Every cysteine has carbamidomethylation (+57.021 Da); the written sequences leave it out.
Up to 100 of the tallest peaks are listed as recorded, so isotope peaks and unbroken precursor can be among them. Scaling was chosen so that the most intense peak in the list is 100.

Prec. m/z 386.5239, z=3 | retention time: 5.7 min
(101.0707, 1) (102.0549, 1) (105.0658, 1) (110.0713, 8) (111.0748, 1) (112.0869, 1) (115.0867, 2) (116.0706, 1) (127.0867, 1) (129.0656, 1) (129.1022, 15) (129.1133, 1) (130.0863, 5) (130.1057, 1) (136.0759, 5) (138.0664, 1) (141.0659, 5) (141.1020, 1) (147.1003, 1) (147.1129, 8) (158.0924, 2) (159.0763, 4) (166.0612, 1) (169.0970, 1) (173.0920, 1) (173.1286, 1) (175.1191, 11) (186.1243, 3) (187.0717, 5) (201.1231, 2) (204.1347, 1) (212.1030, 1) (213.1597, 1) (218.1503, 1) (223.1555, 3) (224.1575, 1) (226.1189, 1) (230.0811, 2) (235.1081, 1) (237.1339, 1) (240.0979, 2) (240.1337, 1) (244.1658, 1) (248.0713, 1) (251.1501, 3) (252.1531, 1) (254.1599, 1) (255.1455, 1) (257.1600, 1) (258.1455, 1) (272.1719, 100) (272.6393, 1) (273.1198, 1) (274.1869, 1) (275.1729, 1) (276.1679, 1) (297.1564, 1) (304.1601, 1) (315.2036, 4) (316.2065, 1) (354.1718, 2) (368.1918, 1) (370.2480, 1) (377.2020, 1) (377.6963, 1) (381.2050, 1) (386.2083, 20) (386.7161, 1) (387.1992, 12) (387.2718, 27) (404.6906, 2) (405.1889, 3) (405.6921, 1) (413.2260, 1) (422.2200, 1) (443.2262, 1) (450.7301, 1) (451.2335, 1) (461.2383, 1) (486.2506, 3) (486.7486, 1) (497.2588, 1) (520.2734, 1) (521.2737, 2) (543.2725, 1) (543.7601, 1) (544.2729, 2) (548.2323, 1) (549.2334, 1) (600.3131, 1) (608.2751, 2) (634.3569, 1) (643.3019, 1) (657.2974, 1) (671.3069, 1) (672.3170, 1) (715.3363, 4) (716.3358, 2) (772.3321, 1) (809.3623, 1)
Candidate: ADAGKDGNNPAK
Assignment confidence: confident
Other possibilities: none close
Chemical formula: C46H76N16O19; Precursor error: +2.2 ppm; Share of listed intensity explained: 19%; Bonds covered: 9 of 11; Species: Homo sapiens; Neutral mass: 1156.550 Da; Stretches of unproven order: G7-N9
Peaks accounted for: y1 = 147.1129 | y2 = 218.1503 | y3 = 315.2036 | y6 = 600.3131 | y7 = 715.3363 | y8 2+ = 422.2200 | y9 2+ = 450.7301 | y10 2+ = 486.2506 | y11 2+ = 543.7601 | b2 = 187.0717 | b5 = 443.2262 | y1-H2O = 129.1022 | y1-NH3 = 130.0863 | y2-NH3 = 201.1231 | b3-H2O = 240.0979 | a2 = 159.0763 | y1-H2O iso1 = 130.1057 | y3 iso1 = 316.2065 | y9 2+ iso1 = 451.2335 | y10 2+ iso1 = 486.7486 | y7 iso1 = 716.3358

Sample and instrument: The study covers Homo sapiens and Mus musculus. Sample conditions: material: pancreatic islets. Protein digestion was performed with trypsin. The fragmentation method was HCD, and the measurements were made on Q Exactive.